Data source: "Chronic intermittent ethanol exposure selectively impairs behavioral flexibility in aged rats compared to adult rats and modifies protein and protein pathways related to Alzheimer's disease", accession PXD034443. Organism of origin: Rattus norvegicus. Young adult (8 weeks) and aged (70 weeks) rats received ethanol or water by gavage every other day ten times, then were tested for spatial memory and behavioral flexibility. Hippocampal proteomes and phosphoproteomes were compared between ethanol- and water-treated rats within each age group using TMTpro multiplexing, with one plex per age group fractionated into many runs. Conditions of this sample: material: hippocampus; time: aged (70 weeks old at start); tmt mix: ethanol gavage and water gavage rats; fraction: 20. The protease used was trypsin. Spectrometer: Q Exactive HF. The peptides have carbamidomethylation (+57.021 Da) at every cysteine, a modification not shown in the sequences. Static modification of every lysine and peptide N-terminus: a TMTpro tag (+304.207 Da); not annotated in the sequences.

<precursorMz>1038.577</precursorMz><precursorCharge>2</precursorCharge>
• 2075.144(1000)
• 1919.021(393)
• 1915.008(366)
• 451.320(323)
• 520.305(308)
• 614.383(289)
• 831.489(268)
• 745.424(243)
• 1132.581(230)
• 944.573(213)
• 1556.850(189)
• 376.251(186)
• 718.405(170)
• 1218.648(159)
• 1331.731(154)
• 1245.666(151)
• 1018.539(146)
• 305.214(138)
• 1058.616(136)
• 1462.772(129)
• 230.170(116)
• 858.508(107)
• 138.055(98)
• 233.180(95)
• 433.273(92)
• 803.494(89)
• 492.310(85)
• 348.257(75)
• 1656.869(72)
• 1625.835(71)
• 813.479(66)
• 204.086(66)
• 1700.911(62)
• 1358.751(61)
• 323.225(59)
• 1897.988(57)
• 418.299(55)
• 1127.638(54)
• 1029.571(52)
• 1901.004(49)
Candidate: AGSPTLLNCLMYK (near certain)
Modifications: only the fixed ones
Elemental formula: C80[13C]14H156N18[15N]4O25S2
Explained intensity: 63%
Cleavages seen: 11 of 12
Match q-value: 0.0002
Species: Rattus norvegicus
Observed mass: 2075.139 Da
Assignments:
305.214: tag ion
348.257: a1
376.251: b1
433.273: b2
451.320: y1
492.310: a3
520.305: b3
614.383: y2
718.405: b5
745.424: y3
803.494: a6
813.479: b6-18
831.489: b6
858.508: y4
944.573: b7
1018.539: y5
1029.571: parent-18^2
1058.616: b8
1132.581: y6
1218.648: b9
1245.666: y7
1331.731: b10
1358.751: y8
1462.772: b11
1556.850: y10
1625.835: b12
1700.911: y12